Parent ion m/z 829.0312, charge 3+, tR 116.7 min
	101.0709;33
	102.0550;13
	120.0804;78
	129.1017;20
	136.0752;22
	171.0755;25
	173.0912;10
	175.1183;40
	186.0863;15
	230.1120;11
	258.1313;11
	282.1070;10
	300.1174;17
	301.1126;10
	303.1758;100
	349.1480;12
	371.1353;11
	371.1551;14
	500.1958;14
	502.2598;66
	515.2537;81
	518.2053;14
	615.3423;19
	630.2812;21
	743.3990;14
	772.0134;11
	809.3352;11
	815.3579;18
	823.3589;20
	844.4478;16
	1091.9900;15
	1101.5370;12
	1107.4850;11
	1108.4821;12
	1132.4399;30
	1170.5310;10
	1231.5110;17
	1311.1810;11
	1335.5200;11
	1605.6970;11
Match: ESTAELQYGQFVSDDGQDPDQR
Certainty: 0.90
Mods: none; Share of listed intensity explained: 66%; Bond coverage: 9 of 21; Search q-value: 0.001; From protein: BMA-LMN-1, isoform c (Bma-lmn-1, A0A1I9G628); Neutral mass: 2484.072 Da; Order taken from the database: E1-E5, L6-Q10, S13-D15, G16-Q17, P19-D20
Peak assignments:
175.1183,y1
303.1758,y2
515.2537,y4
258.1313,y4++
630.2812,y5
815.3579,y7
1132.4399,y10
1231.5110,y11
518.2053,b5
1107.4850,b10
300.1174,b3-H2O
371.1551,b4-H2O
500.1958,b5-H2O
102.0550,a1
173.0912,int TA
186.0863,int GQ
301.1126,int DGQ
349.1480,int QYG
101.0709,imm. Q
120.0804,imm. F
136.0752,imm. Y
1108.4821,b10 isotope

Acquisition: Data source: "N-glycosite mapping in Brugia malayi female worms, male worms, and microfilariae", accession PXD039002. The sample under study is from Brugia malayi. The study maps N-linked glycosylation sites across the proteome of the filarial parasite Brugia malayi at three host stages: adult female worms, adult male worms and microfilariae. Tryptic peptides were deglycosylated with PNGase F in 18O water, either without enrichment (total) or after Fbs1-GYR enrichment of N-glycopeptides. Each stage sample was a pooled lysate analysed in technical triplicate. Sample conditions: material: whole worms; time: adult male; treatment: PNGase F deglycosylation in 18O water; extract: total tryptic peptides (no enrichment). Proteins were subjected to digestion with trypsin. Note that the instrument was Q Exactive.